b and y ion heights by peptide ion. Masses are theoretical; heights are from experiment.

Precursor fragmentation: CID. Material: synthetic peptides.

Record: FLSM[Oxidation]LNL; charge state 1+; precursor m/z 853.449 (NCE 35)
* 261.160 : 40 = b2
* 348.192 : 110 = b3
* 359.229 : 40 = y3
* 495.227 : 210 = b4
* 506.264 : 110 = y4
* 593.296 : 460 = y5
* 608.311 : 699 = b5
* 706.380 : 60 = y6
* 722.354 : 999 = b6

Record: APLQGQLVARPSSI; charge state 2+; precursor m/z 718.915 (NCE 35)
* 282.181 : 25 = b3
* 403.219 : 450 = y4
* 410.240 : 175 = b4
* 467.261 : 50 = b5
* 517.809 : 125 = b10++
* 559.320 : 575 = y5
* 566.335 : 50 = b11++
* 578.328 : 125 = y11++
* 595.320 : 150 = b6
* 609.851 : 125 = b12++
* 630.357 : 949 = y6
* 634.870 : 125 = y12++
* 653.367 : 425 = b13++
* 683.396 : 500 = y13++
* 708.404 : 125 = b7
* 729.425 : 649 = y7
* 807.472 : 350 = b8
* 842.509 : 400 = y8
* 878.509 : 300 = b9
* 970.568 : 150 = y9
* 1027.589 : 674 = y10
* 1034.611 : 999 = b10
* 1155.648 : 225 = y11
* 1268.732 : 75 = y12

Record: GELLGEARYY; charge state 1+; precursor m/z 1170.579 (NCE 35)
* 413.239 : 20 = b4
* 501.246 : 30 = y3
* 572.283 : 450 = y4
* 599.304 : 20 = b6
* 670.341 : 30 = b7
* 701.325 : 20 = y5
* 758.347 : 50 = y6
* 826.442 : 370 = b8
* 871.431 : 50 = y7
* 984.515 : 999 = y8
* 989.505 : 170 = b9

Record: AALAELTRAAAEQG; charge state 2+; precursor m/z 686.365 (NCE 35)
* 204.098 : 60 = y2
* 327.203 : 10 = b4
* 333.140 : 100 = y3
* 404.178 : 300 = y4
* 456.245 : 20 = b5
* 475.215 : 70 = y5
* 484.780 : 50 = b10++
* 520.298 : 70 = b11++
* 546.252 : 140 = y6
* 569.329 : 60 = b6
* 584.820 : 290 = b12++
* 615.328 : 20 = y12++
* 648.849 : 360 = b13++
* 650.846 : 20 = y13++
* 670.377 : 30 = b7
* 702.353 : 60 = y7
* 803.401 : 80 = y8
* 826.478 : 250 = b8
* 897.515 : 170 = b9
* 916.485 : 30 = y9
* 968.552 : 999 = b10
* 1039.589 : 569 = b11
* 1045.527 : 20 = y10
* 1168.632 : 420 = b12

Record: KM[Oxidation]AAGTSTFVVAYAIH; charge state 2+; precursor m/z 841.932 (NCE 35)
* 269.161 : 90 = y2
* 276.138 : 20 = b2
* 340.198 : 140 = y3
* 347.175 : 30 = b3
* 418.212 : 50 = b4
* 475.233 : 20 = b5
* 503.261 : 200 = y4
* 505.752 : 30 = b10++
* 555.287 : 60 = b11++
* 574.298 : 330 = y5
* 576.281 : 70 = b6
* 590.805 : 130 = b12++
* 604.819 : 30 = y11++
* 663.313 : 210 = b7
* 668.848 : 30 = y13++
* 672.337 : 140 = b13++
* 673.367 : 260 = y6
* 704.367 : 30 = y14++
* 707.855 : 170 = b14++
* 764.361 : 100 = b8
* 772.435 : 160 = y7
* 777.885 : 270 = y15++
* 911.429 : 70 = b9
* 919.504 : 120 = y8
* 1010.498 : 160 = b10
* 1020.551 : 130 = y9
* 1107.583 : 220 = y10
* 1109.566 : 280 = b11
* 1180.603 : 210 = b12
* 1208.631 : 100 = y11
* 1265.652 : 300 = y12
* 1336.690 : 130 = y13
* 1343.666 : 190 = b13
* 1407.727 : 250 = y14
* 1414.703 : 310 = b14
* 1527.788 : 999 = b15
* 1554.762 : 60 = y15

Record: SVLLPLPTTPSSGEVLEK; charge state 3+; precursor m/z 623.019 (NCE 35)
* 187.108 : 30 = b2
* 300.192 : 140 = b3
* 413.276 : 190 = b4
* 473.248 : 50 = y9++
* 510.329 : 20 = b5
* 523.772 : 20 = y10++
* 720.465 : 50 = b7
* 727.891 : 999 = y14++
* 784.432 : 160 = y15++
* 840.975 : 460 = y16++
* 922.561 : 20 = b9
* 945.489 : 40 = y9

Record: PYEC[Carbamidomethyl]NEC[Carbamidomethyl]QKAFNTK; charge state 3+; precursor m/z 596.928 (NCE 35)
* 248.160 : 20 = y2
* 261.123 : 100 = b2
* 362.203 : 30 = y3
* 390.166 : 60 = b3
* 498.750 : 110 = y8++
* 509.272 : 60 = y4
* 550.197 : 30 = b4
* 563.271 : 20 = y9++
* 580.309 : 150 = y5
* 620.293 : 50 = y10++
* 640.755 : 20 = b10++
* 664.240 : 30 = b5
* 700.308 : 300 = y11++
* 708.404 : 70 = y6
* 714.290 : 20 = b11++
* 764.830 : 999 = y12++
* 771.311 : 30 = b12++
* 793.282 : 50 = b6
* 821.835 : 30 = b13++
* 836.462 : 30 = y7
* 846.361 : 679 = y13++
* 953.313 : 10 = b7
* 996.493 : 20 = y8
* 1081.371 : 10 = b8